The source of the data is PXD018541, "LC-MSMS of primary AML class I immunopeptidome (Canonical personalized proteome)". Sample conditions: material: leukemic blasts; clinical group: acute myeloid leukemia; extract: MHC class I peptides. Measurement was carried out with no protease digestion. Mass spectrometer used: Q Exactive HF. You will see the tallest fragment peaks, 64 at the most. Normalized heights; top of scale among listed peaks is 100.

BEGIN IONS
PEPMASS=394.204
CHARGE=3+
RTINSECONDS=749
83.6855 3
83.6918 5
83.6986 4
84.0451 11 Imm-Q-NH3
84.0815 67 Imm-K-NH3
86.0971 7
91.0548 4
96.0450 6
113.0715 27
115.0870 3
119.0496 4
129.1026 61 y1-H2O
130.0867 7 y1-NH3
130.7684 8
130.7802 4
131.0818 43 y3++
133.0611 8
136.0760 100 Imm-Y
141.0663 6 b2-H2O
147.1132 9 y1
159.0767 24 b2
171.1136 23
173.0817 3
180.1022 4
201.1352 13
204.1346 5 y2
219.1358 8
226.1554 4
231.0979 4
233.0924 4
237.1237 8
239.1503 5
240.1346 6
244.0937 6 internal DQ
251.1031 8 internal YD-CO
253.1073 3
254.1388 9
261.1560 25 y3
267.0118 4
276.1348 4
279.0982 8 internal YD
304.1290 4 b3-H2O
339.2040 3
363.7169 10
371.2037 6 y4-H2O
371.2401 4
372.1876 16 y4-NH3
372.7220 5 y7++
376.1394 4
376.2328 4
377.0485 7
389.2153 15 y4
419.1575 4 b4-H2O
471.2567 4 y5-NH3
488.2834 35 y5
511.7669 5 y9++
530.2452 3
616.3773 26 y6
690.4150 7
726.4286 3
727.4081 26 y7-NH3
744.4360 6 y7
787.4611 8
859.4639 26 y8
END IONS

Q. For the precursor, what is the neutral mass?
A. Subtract 1.00728 from the m/z and multiply the result by 3: 1179.590 Da.

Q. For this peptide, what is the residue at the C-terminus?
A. Lysine, written K.

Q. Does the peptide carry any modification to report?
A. No modification to report.

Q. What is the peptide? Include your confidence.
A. GTYDQKVQGGK
Estimated probability: 99%

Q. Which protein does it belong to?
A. Tubulin polymerization-promoting protein (TPPP, O94811), residues 209 to 219.

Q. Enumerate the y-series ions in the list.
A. y1, y2, y3, y4, y5, y6, y7, y8 and y9.

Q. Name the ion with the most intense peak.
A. At m/z 136.0760 the ion is Imm-Y, which denotes the immonium ion of tyrosine.